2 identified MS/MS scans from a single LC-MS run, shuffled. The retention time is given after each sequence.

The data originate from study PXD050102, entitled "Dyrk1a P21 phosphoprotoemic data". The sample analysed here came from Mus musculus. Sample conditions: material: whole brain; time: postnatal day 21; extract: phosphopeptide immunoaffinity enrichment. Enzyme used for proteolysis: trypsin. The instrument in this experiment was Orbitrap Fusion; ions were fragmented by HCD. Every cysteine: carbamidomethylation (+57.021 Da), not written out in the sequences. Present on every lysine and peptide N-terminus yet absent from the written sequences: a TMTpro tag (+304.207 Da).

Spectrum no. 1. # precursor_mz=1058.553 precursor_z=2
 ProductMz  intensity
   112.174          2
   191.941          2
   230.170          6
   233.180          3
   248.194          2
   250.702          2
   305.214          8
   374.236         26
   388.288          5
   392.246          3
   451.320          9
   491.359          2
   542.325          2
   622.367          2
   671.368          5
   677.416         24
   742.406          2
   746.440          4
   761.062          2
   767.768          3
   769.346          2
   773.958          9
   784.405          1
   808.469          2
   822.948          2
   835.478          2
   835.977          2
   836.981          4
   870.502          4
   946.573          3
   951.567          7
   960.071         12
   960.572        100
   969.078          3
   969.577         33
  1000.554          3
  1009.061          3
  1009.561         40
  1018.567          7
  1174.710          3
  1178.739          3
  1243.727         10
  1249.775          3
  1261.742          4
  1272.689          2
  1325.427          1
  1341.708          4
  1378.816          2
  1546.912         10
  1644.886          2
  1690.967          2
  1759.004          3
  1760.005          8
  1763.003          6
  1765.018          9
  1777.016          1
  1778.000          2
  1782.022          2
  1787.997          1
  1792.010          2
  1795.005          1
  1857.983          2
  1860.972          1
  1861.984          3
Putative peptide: S[Phospho]PAEAKS[Phospho]PEK
Match confidence: confident
Ion assignments: tag ion (305.214); y1+ (451.320); b3-H3PO4+ (542.325); b4-H3PO4+ (671.368); y3+ (677.416); b5-H3PO4+ (742.406); y4-H3PO4+ (746.440); b4+ (769.346); y9-H3PO4++ (773.958); b9-H3PO4++ (784.405); y9++ (822.948); precursor-H3PO4++ (1009.561); b6-H3PO4+ (1174.710); y5-H3PO4+ (1178.739); y6-H3PO4+ (1249.775); b6+ (1272.689); b7-H3PO4+ (1341.708); y7-H3PO4+ (1378.816); y9-H3PO4+ (1546.912); y9+ (1644.886)
tR = 48.3 min

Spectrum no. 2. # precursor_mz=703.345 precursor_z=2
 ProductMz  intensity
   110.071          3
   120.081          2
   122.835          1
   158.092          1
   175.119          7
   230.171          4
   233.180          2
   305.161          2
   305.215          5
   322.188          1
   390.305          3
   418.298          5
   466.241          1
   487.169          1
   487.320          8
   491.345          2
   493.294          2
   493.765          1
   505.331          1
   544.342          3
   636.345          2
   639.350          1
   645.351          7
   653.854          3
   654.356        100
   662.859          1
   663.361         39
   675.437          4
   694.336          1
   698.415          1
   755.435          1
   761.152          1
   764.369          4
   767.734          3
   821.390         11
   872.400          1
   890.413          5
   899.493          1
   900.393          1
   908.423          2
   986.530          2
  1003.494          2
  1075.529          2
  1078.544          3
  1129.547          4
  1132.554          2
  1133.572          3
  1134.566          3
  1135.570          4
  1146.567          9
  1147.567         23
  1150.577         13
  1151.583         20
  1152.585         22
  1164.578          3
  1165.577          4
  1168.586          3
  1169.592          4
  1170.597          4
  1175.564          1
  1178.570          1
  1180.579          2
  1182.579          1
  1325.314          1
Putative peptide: LS[Phospho]GPGGSGSFR
Match confidence: confident
Ion assignments: immonium F (120.081); y1-NH3+ (158.092); y1+ (175.119); y2-NH3+ (305.161); tag ion (305.215); y2+ (322.188); a1+ (390.305); b1+ (418.298); y4+ (466.241); b2-H3PO4+ (487.320); b3-H3PO4+ (544.342); precursor-H3PO4++ (654.356); precursor-H2O++ (694.336); b5-H3PO4+ (698.415); b6-H3PO4+ (755.435); y8+ (764.369); y9+ (821.390); y10-H3PO4+ (890.413); b8-H3PO4+ (899.493); b9-H3PO4+ (986.530)
tR = 62.6 min